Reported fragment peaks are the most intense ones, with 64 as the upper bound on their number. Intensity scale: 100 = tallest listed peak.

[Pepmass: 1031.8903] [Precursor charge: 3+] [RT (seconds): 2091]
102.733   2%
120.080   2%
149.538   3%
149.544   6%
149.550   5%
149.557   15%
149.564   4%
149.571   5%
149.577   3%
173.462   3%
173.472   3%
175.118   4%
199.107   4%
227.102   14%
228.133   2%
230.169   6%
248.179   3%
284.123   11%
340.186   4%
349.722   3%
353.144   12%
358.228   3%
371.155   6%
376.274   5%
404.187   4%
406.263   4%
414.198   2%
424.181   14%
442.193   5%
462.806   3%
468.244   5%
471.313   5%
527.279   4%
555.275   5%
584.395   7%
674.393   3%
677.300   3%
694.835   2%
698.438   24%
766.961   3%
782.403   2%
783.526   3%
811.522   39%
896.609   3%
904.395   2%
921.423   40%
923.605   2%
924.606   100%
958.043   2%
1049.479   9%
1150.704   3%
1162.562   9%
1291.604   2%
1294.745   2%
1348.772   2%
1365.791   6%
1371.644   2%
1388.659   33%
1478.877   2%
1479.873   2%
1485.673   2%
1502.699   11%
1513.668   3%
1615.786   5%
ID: [TMT6plex]-QIINILPEGSAILNPELQPFC[Carbamidomethyl]LGGDR
Reliability: near certain, 99%
Theoretical neutral mass: 3092.6531 Da; Mass error: -1.3 ppm; Explained intensity: 78%; Cleavages seen: 19 of 25; Taxon: Chaetomium thermophilum; Measured neutral mass: 3092.649 Da
Fragment assignments:
  120.080 immonium F
  175.118 y1
  199.107 internal PE-CO
  227.102 internal PE
  228.133 internal IN
  230.169 cleaved tag
  284.123 internal PEG
  340.186 internal LPE
  358.228 b1
  371.155 internal PEGS
  404.187 y4
  442.193 internal PEGSA
  468.244 internal PELQ
  471.313 b2
  555.275 internal PEGSAI
  584.395 b3
  677.300 y6
  694.835 y12++
  698.438 b4
  783.526 a5
  811.522 b5
  896.609 a6
  904.395 y8-NH3
  921.423 y8
  924.606 b6
  1049.479 y9
  1150.704 b8
  1162.562 y10
  1291.604 y11
  1294.745 b10
  1348.772 b11-NH3
  1365.791 b11
  1371.644 y12-NH3
  1388.659 y12
  1478.877 b12
  1479.873 b12 isotope
  1485.673 y13-NH3
  1502.699 y13
  1615.786 y14

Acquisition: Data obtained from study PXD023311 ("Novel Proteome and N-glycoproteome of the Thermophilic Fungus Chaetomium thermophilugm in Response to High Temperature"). The biological material was derived from Thermochaetoides thermophila. Sample details: strain: CGMCC 3.17990; material: mycelium; medium: CCM medium; time: 3 days growth; temperature: 30, 50 and 55 °C mixed in one TMT set; fraction: 14. Cleavage enzyme: trypsin. The instrument was Q Exactive Plus, and the fragmentation method was HCD.